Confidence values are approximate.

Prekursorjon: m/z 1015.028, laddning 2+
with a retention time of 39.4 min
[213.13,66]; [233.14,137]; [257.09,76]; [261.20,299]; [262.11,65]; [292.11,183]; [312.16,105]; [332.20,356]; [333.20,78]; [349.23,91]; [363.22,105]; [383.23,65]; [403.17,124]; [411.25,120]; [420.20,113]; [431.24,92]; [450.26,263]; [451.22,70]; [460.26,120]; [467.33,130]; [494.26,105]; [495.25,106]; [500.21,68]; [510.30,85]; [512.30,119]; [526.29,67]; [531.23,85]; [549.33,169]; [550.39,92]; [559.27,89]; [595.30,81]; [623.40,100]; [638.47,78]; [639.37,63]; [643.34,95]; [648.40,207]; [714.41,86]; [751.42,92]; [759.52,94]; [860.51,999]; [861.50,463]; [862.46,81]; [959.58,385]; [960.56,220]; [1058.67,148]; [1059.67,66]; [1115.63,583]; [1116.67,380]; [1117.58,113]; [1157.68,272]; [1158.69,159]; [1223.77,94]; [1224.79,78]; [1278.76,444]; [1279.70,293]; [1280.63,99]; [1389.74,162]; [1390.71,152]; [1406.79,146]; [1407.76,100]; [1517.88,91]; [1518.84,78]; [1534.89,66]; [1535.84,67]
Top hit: LFAYQQYGVVPDVVTMAK
How sure: almost certain
Modified residues: none
Monoisotopic mass: 2028.0390 Da
Share of listed intensity explained: 68%
Bond coverage: 13 of 17
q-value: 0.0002
Precursor neutral mass: 2028.041 Da
What each peak is: 233.14: a2, 261.20: b2, 332.20: b3, 349.23: y3, 450.26: y4, 451.22: y4 M+1, 467.33: a4, 495.25: b4, 549.33: y5, 595.30: a5, 623.40: b5, 648.40: y6, 751.42: b6, 860.51: y8, 861.50: y8 M+1, 959.58: y9, 960.56: y9 M+1, 1058.67: y10, 1059.67: y10 M+1, 1115.63: y11, 1116.67: y11 M+1, 1278.76: y12, 1279.70: y12 M+1, 1389.74: y13-NH3, 1390.71: y13-NH3 M+1, 1406.79: y13, 1407.76: y13 M+1, 1517.88: y14-NH3, 1518.84: y14-NH3 M+1, 1534.89: y14, 1535.84: y14 M+1

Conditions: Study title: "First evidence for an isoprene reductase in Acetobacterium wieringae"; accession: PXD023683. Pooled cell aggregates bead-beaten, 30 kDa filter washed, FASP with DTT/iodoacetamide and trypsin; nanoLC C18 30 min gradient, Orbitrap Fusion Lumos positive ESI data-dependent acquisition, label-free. The sample: organism: enrichment culture (Acetobacterium wieringae and Comamonas sp.); material: cells; medium: H2/bicarbonate minimal medium; treatment: isoprene; time: 10 days. Proteins were subjected to digestion with trypsin. Tandem mass spectra were obtained on Orbitrap Fusion Lumos by means of HCD fragmentation. Fragments were measured at unit resolution, so match them within 0.5 m/z.